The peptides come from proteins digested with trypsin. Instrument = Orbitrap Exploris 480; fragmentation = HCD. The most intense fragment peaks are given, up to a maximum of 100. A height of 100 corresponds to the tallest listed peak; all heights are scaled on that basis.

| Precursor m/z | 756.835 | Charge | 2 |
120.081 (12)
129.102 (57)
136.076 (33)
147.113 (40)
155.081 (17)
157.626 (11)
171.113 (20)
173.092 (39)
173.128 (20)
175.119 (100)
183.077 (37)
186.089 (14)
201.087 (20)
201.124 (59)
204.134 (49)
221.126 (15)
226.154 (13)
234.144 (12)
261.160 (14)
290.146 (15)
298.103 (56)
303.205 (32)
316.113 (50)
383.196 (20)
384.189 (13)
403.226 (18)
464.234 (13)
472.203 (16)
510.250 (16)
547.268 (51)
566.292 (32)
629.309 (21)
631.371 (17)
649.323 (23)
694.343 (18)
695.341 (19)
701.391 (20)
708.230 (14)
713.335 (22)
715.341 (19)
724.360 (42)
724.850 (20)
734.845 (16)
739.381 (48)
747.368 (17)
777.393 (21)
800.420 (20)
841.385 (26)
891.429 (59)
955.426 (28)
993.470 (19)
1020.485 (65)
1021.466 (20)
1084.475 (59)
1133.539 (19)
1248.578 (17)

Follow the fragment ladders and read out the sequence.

Precursor: m/z 756.835; charge: 2+; neutral mass: 1511.655 Da.

We read the y series from the C-terminus, starting from water plus a proton (19.018):
y1 175.119: +156.101 = R
y2 290.146: +115.027 = D
y3 403.226: +113.080 = L/I
y4 566.292: +163.066 = Y
y5 713.335: +147.043 = M(+15.99)
y6 841.385: +128.050 = Q
y7 955.426: +114.041 = N
y8 1084.475: +129.049 = E
Step from the final y ion to the whole peptide (MH+): 428.19 = residues left unassigned

From a start of one proton (1.007), the b ions read from the N-terminal end:
b2 201.087: +200.080 = a mass that would fit A + E, or C + P
b3 316.113: +115.026 = D

Between the cleavages of b 316.113 and y 1084.475, by the precursor mass: 113.08 = L/I

Sequence with mass gaps: (200.080 Da)DLENQM[Oxidation]YLDR. Each L may be isoleucine.

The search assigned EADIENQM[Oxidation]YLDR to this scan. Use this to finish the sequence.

The gap of 200.080 is EA, calculated 200.080.
Peptide mass: 1511.656 Da (calculated).

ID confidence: firm
Ion assignments: 136.076 is imm Y, 173.092 is a2, 175.119 is y1, 183.077 is b2-H2O, 201.087 is b2, 290.146 is y2, 298.103 is b3-H2O, 316.113 is b3, 403.226 is y3, 472.203 is DIEN internal, 566.292 is y4, 713.335 is y5, 841.385 is y6, 891.429 is y7-CH4SO, 955.426 is y7, 1084.475 is y8, 1248.578 is y10-CH4SO